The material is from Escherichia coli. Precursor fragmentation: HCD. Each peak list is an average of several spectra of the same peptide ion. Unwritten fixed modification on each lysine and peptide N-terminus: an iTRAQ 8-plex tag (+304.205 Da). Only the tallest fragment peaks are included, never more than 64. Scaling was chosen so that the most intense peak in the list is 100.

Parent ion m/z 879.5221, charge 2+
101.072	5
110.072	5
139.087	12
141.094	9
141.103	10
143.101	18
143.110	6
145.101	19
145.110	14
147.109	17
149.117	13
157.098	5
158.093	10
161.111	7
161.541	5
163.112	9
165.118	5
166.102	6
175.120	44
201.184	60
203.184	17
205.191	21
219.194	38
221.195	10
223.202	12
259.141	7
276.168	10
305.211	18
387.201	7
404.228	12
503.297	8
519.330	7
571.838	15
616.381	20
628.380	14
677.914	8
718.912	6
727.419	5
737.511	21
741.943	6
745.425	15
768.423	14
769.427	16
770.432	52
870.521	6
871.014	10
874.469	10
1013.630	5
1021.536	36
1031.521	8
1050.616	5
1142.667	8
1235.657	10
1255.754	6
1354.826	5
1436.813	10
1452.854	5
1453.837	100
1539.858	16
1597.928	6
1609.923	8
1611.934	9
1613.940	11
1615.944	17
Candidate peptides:
1. KFEELVQTR (near certain)
Mods: only the fixed ones
Chemical formula: C65[13C]14H132N20[15N]2O22
Bonds covered: 8 of 8
From protein: Chaperone protein DnaK (dnaK, P0A6Y8)
Position in protein: 528-536
Protein's organism: Escherichia coli
Residues the ladder does not order: none
Interpreted peaks:
imm Q: 101.07
y1-17: 158.09
y1: 175.12
y2-17: 259.14
y2: 276.17
whole tag: 305.21
y3-17: 387.20
y3: 404.23
y4: 503.30
b4(2+): 571.84
y5: 616.38
b5(2+): 628.38
b6(2+): 677.91
y6-18: 727.42
b1: 737.51
b7(2+): 741.94
y6: 745.43
precursor-18(2+): 870.52
precursor-17(2+): 871.01
y7: 874.47
b3: 1013.63
y8: 1021.54
b4: 1142.67
b5: 1255.75
b6: 1354.83